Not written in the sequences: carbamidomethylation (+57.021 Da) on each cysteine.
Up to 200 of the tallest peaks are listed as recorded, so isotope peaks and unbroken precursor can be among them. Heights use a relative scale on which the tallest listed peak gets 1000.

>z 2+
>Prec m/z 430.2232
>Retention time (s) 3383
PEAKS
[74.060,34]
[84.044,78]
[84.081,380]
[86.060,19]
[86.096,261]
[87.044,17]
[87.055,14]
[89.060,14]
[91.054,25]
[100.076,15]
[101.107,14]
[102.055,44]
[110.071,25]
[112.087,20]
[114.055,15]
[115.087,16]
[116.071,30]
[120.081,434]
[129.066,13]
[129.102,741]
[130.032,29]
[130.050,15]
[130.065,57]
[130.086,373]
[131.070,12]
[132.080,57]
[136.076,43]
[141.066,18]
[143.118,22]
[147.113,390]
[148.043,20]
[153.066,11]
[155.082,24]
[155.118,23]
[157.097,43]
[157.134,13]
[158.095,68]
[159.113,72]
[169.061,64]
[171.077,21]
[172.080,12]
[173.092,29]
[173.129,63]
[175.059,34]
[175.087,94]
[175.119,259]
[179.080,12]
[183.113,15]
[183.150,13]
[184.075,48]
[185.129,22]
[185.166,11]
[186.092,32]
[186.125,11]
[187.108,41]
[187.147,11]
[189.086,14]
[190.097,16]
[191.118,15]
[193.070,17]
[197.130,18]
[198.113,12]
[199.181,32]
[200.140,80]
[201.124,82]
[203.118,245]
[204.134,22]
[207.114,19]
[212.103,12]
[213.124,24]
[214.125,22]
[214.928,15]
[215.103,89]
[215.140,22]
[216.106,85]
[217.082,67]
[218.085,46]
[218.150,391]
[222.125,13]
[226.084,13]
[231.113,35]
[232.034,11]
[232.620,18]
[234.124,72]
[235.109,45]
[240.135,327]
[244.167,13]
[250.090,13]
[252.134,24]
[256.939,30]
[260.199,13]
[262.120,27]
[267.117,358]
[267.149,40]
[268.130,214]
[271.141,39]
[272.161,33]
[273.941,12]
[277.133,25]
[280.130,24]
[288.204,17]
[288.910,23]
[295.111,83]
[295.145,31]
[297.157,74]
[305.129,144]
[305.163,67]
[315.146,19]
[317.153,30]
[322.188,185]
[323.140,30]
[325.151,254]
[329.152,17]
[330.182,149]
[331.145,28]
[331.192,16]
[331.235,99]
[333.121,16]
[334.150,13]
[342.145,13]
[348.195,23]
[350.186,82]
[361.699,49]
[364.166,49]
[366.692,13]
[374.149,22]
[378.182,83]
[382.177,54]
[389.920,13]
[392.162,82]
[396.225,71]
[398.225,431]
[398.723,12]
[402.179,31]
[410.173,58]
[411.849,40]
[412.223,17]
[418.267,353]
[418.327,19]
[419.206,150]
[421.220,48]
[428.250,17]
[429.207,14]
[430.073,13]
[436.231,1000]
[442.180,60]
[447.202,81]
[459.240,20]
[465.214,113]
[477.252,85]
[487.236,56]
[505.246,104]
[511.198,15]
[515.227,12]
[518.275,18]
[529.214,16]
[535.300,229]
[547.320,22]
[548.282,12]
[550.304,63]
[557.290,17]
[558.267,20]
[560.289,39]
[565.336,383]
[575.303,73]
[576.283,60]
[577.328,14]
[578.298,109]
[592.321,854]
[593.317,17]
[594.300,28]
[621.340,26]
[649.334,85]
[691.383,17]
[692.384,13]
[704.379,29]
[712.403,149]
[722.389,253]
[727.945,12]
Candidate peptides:
1. M(ox)FFSLAK (99%)
Molecular formula: C41H62N8O10S; Calculated mass: 858.4310 Da; Bond coverage: 6 of 6; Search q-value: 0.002; Order taken from the database: none
What each peak is: 84.081 = imm(K-NH3), 86.096 = imm(L/I), 101.107 = imm(K), 120.081 = imm(F), 129.102 = y1-H2O, 130.086 = y1-NH3, 147.113 = y1, 200.140 = y2-H2O, 201.124 = y2-NH3, 218.150 = y2, 231.113 = b2-CH4SO, 267.117 = a2, 272.161 = int(SLA), 295.111 = b2, 331.235 = y3, 348.195 = y6-NH3^2, 364.166 = int(FFS-H2O), 378.182 = b3-CH4SO, 382.177 = int(FFS), 398.225 = p-CH4SO^2, 398.723 = p-CH4SO^2 13C, 418.267 = y4, 421.220 = p-H2O^2, 442.180 = b3, 465.214 = b4-CH4SO, 511.198 = b4-H2O, 529.214 = b4, 547.320 = y5-H2O, 565.336 = y5, 578.298 = b5-CH4SO, 649.334 = b6-CH4SO, 712.403 = y6

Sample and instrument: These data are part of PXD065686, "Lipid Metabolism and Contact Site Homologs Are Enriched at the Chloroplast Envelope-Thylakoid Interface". Organism: Lathyrus oleraceus. enzyme=trypsin. The mass spectrometer was Orbitrap Eclipse.